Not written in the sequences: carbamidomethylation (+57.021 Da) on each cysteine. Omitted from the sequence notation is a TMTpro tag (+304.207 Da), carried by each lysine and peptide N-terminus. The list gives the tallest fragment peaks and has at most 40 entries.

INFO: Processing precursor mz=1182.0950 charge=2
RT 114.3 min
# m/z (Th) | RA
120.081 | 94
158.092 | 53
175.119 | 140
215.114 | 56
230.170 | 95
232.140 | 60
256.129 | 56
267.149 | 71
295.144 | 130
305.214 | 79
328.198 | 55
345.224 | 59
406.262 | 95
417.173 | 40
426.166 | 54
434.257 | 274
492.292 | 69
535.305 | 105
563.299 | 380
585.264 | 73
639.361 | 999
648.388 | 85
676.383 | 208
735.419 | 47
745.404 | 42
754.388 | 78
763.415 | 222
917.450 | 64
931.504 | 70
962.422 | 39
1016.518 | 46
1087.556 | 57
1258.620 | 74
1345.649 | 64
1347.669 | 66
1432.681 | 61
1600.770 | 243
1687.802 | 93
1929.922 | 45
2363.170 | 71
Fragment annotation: {"immonium F": 120.081, "y1-NH3": 158.092, "y1": 175.119, "y2-NH3": 215.114, "y2": 232.140, "int(SPA)": 256.129, "int(FF-CO)": 267.149, "int(FF)": 295.144, "cleaved tag": 305.214, "y3-NH3": 328.198, "y3": 345.224, "a1": 406.262, "int(YDF)": 426.166, "b1": 434.257, "y4": 492.292, "a2": 535.305, "b2": 563.299, "y5": 639.361, "a3": 648.388, "b3": 676.383, "a4": 735.419, "b4-H2O": 745.404, "y6": 754.388, "b4": 763.415, "y7": 917.450, "b6": 931.504, "y8": 1016.518, "y9": 1087.556, "y11": 1258.620, "y12": 1345.649, "b11": 1347.669, "y13": 1432.681, "y15": 1600.770, "y16": 1687.802, "y18": 1929.922, "precursor": 2363.170}
Candidates:
  EELSPASSGNAVYDFFIGR [near certain, 99%]
Modified residues: only the fixed ones; Monoisotopic mass: 2362.1766 Da; Precursor error: -0.5 ppm; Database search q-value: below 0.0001; Protein match: Delta(14)-sterol reductase LBR (Lbr, Q3U9G9); Protein's organism: Mus musculus; Precursor neutral mass: 2362.175 Da

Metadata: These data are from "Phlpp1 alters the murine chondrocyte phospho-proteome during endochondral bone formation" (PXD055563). The sample was prepared from Mus musculus. Sample conditions: material: chondrocytes; extract: total protein (unenriched); fraction: 05. enzyme=trypsin. Measurements were performed with Orbitrap Fusion Lumos as the instrument.